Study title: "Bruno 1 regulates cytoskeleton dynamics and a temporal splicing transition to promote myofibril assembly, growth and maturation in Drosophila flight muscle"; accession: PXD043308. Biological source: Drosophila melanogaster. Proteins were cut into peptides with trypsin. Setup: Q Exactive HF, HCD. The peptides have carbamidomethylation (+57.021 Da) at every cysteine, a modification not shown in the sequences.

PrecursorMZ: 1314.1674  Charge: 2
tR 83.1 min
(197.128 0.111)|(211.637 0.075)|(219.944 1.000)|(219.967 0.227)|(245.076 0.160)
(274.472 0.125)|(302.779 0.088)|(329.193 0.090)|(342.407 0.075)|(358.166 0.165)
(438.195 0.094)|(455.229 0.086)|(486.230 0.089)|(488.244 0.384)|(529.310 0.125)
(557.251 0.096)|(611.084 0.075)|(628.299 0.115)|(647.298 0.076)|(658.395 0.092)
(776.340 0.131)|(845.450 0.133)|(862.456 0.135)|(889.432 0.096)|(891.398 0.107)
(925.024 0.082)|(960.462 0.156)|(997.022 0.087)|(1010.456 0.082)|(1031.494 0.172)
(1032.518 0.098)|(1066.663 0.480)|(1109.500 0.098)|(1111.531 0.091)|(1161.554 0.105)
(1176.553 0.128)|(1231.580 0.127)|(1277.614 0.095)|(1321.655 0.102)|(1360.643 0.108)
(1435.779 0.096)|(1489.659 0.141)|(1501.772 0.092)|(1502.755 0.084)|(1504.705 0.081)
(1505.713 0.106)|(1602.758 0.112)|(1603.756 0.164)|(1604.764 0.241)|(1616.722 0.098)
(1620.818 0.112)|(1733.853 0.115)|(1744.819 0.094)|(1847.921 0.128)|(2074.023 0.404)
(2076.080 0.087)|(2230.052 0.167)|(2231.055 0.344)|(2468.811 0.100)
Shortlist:
1. VSGNPVPEVQWLFNNTPLFPSER - probable, 90%
Mods: none
Formula: C121H179N31O35
Error: +0.9 ppm
Share of listed intensity explained: 20%
Bond coverage: 8 of 22
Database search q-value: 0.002
Measured neutral mass: 2626.320 Da
Peak assignments:
  358.166 b4
  438.195 b5-NH3
  455.229 b5
  488.244 y4
  845.450 y7
  1176.553 b11-NH3
  1321.655 y11
  1620.818 y13
  1847.921 y15
  2074.023 y17